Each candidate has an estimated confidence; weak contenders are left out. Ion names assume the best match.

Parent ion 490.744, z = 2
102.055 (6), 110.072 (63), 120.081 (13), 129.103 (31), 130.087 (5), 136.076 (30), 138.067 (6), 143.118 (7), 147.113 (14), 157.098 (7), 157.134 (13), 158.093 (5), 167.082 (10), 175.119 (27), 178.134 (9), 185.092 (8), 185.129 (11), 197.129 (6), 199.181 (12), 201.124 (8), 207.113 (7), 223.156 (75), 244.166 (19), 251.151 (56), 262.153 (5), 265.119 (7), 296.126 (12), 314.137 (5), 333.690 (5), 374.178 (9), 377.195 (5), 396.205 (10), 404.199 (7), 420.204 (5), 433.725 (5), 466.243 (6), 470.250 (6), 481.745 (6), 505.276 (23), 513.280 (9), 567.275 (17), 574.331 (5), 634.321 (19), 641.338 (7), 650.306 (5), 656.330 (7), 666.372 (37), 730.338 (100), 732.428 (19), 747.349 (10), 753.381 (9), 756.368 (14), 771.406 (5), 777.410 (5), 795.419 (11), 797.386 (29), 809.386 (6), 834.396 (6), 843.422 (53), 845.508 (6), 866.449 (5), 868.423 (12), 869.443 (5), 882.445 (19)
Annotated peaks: y1+ at 175.119, y3+ at 420.204, y4+ at 567.275, y5+ at 730.338, y6+ at 843.422, b2+ at 251.151, y1-NH3+ at 158.093, b3-H2O+ at 396.205, a2+ at 223.156, immonium H at 110.072, immonium F at 120.081, immonium Y at 136.076
Top hit: HLYFAC(pam)R
Match confidence: leaning
Measured neutral mass: 979.473 Da

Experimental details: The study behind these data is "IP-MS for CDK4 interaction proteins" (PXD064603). The sample material stems from Homo sapiens. Conditions of this sample: strain: HEK-293T; material: cells; genotype: Flag empty vector; treatment: anti-Flag immunoprecipitation; time: 48 h after transfection; extract: Flag M2-agarose pull-down, SDS-PAGE. Enzyme used for proteolysis: trypsin. These are HCD spectra acquired on Orbitrap Fusion Lumos.